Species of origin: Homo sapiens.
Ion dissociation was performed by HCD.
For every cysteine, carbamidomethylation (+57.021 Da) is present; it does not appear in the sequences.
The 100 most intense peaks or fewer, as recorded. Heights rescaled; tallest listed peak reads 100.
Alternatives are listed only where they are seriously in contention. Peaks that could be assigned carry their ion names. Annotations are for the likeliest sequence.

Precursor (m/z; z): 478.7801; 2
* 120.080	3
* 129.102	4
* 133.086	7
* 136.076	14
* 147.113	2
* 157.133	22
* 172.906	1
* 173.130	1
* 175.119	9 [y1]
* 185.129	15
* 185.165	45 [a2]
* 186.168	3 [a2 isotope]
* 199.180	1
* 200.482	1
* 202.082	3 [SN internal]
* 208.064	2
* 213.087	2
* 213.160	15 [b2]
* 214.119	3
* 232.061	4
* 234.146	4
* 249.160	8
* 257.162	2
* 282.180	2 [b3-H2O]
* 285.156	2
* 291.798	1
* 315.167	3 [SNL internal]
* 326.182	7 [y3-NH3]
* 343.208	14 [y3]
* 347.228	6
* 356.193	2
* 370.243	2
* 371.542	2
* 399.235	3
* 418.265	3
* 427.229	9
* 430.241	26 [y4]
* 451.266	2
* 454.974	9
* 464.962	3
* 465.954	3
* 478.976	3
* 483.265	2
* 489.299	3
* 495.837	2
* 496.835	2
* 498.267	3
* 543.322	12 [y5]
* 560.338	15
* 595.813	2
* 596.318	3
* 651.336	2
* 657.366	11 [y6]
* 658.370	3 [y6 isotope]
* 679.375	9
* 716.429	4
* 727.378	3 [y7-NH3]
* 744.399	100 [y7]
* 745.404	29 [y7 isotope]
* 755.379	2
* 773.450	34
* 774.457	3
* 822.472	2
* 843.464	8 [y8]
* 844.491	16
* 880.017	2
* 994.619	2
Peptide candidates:
#1 LVSNLSPAR (high, 99%)
Modified residues: none
Chemical formula: C41H73N13O13
Precursor mass error: +0.6 ppm
Bonds covered: 7 of 8
Precursor neutral mass: 955.546 Da